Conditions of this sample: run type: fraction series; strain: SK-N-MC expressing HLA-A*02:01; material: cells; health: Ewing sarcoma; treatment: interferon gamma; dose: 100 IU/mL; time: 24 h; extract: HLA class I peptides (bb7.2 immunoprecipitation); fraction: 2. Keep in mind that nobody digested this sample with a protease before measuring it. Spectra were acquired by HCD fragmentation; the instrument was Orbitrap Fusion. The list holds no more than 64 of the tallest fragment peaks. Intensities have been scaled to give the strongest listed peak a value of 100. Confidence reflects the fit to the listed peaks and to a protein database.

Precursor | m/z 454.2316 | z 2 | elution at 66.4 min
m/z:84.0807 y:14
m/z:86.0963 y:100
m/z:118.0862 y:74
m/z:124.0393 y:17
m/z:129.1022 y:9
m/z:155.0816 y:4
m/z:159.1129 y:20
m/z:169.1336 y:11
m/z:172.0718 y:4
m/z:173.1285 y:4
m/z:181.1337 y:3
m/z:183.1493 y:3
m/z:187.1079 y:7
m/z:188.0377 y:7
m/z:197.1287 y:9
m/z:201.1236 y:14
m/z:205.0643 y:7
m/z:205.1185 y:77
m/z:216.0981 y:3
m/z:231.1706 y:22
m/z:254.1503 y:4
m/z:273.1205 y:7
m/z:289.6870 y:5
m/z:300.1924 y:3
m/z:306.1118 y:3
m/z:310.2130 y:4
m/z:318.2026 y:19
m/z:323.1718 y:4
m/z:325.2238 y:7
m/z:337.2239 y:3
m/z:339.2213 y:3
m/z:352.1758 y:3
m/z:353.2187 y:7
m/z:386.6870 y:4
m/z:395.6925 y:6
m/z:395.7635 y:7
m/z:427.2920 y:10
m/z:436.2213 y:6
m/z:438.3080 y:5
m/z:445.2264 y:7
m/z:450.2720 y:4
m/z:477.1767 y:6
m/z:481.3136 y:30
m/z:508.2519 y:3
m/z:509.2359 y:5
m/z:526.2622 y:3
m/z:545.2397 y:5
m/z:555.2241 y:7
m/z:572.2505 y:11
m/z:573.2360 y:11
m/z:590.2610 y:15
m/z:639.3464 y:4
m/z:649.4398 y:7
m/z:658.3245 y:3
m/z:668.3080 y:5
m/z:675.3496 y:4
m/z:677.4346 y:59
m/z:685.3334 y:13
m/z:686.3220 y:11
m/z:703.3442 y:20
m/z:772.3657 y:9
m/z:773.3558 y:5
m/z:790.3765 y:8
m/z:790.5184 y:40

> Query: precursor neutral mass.
M = (m/z − 1.00728) × 2 = 906.449 Da.

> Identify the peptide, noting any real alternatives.
GM(ox)TNGILSV (0.99)

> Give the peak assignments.
| m/z | ion |
|---|---|
| 86.0963 | immonium L/I |
| 118.0862 | y1 |
| 172.0718 | internal NG |
| 173.1285 | internal LS-CO |
| 187.1079 | y2-H2O |
| 201.1236 | internal LS |
| 205.0643 | b2 |
| 205.1185 | y2 |
| 216.0981 | internal TN |
| 273.1205 | internal TNG |
| 300.1924 | y3-H2O |
| 306.1118 | b3 |
| 318.2026 | y3 |
| 445.2264 | p-H2O 2+ |
| 477.1767 | b5 |
| 526.2622 | b6-CH4SO |
| 572.2505 | b6-H2O |
| 573.2360 | b6-NH3 |
| 590.2610 | b6 |
| 639.3464 | b7-CH4SO |
| 675.3496 | a7 |
| 685.3334 | b7-H2O |
| 686.3220 | b7-NH3 |
| 703.3442 | b7 |
| 772.3657 | b8-H2O |
| 773.3558 | b8-NH3 |
| 790.3765 | b8 |
Probably mixed in: KVGPVPVLV [z=2] - y2 231.1706, y4 427.2920, b5 481.3136, b7 677.4346, b8 790.5184